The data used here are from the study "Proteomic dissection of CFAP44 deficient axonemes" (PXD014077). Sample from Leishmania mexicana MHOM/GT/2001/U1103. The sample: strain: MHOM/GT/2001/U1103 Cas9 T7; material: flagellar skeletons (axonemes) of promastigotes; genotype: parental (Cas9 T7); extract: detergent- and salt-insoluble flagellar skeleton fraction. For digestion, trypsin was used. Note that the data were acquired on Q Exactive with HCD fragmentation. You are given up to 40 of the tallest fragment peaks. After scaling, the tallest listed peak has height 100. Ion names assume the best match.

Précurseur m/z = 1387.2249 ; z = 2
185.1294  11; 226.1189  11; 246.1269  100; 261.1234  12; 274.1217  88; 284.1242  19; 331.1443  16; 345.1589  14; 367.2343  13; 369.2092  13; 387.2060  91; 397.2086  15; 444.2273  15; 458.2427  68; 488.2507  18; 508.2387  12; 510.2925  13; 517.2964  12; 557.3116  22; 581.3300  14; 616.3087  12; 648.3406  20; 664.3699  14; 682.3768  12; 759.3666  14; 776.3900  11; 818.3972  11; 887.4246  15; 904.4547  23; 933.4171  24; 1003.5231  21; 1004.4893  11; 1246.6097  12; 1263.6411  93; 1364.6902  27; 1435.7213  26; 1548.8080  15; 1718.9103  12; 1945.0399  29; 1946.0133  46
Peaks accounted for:
ion	m/z
y5	517.2964
y6 +M	648.3406
y7 +Q	776.3900
y8 +Q	904.4547
y9 +V	1003.5231
y11 +PY	1263.6411
y12 +T	1364.6902
y13 +A	1435.7213
y14 +L	1548.8080
y16 +GL	1718.9103
b2 +C(+57.02)I	274.1217
b3 +L	387.2060
b4 +A	458.2427
b5 +V	557.3116
y7-NH3	759.3666
y8-NH3	887.4246
y11-NH3	1246.6097
a2	246.1269
int LA	185.1294
int QP	226.1189
int PY	261.1234
int PEG	284.1242
int QMA	331.1443
int PEGL	397.2086
int PYVQ	488.2507
int PEGLL	510.2925
int PEGLLA	581.3300
int PYVQQ	616.3087
Interpretation: C(+57.02)ILAVGSQPEGLLATPYVQQMADALK (confident, 99%)
Modified residues: carbamidomethylation on C1
Formula: C122H201N31O38S2
Monoisotopic mass: 2772.4190 Da
Share of listed intensity explained: 79%
From protein: Paraflagellar rod component (LMXM_36_4780, E9ATR2)
Taxon: Leishmania mexicana